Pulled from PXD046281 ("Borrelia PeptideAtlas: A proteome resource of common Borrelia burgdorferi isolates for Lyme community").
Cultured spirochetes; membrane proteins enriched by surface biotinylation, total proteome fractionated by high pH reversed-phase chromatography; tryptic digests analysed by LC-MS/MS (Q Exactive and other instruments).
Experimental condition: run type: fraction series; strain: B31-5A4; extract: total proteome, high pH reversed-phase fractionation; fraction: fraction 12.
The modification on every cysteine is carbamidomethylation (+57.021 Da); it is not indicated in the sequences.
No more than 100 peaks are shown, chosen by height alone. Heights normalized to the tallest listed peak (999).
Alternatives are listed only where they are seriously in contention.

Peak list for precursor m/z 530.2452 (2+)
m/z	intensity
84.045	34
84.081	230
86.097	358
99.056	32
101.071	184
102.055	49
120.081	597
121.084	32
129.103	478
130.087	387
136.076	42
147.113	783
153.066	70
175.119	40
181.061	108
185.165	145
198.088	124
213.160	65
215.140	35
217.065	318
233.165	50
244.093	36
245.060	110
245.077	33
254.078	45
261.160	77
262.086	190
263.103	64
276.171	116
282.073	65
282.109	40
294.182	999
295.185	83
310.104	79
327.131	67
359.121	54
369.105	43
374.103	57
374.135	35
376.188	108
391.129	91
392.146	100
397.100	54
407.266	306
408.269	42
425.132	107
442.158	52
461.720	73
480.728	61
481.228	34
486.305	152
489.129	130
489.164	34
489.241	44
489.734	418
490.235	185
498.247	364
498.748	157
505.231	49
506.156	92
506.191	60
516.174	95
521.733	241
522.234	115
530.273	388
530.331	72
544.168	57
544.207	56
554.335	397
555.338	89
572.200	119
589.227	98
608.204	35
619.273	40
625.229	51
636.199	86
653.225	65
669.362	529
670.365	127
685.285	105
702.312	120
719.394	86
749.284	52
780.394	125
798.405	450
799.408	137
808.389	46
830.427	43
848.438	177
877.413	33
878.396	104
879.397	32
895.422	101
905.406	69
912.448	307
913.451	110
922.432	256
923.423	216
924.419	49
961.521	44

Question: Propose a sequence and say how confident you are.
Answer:
#1 M(ox)NEDFLFK: 99%

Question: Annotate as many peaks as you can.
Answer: 147.113 (y1), 294.182 (y2), 407.266 (y3), 554.335 (y4), 669.362 (y5), 798.405 (y6), 912.448 (y7), 262.086 (b2), 391.129 (b3), 506.156 (b4), 653.225 (b5), 129.103 (y1-H2O), 130.087 (y1-NH3), 276.171 (y2-H2O), 780.394 (y6-H2O), 895.422 (y7-NH3), 198.088 (b2-CH4SO), 245.060 (b2-NH3), 327.131 (b3-CH4SO), 374.103 (b3-NH3), 442.158 (b4-CH4SO), 489.129 (b4-NH3), 589.227 (b5-CH4SO), 636.199 (b5-NH3), 702.312 (b6-CH4SO), 749.284 (b6-NH3), 625.229 (a5), 498.247 (parent-CH4SO++), 521.733 (parent-NH3++), 233.165 (FL-CO internal), 244.093 (NE internal), 245.077 (ED internal), 261.160 (FL internal), 263.103 (DF internal), 359.121 (NED internal), 374.135 (EDF-H2O internal), 376.188 (DFL internal), 392.146 (EDF internal), 505.231 (EDFL internal), 506.191 (NEDF internal), 84.045 (Imm-E-H2O), 84.081 (Imm-K-NH3), 86.097 (Imm-L/I), 102.055 (Imm-E), 120.081 (Imm-F), 121.084 (Imm-F isotope), 295.185 (y2 isotope), 408.269 (y3 isotope), 498.748 (parent-CH4SO++ isotope), 522.234 (parent-NH3++ isotope), 555.338 (y4 isotope), 670.365 (y5 isotope), 799.408 (y6 isotope), 913.451 (y7 isotope)

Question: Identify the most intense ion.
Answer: It is y2 at m/z 294.182: the last 2 residues (FK), charge 1+.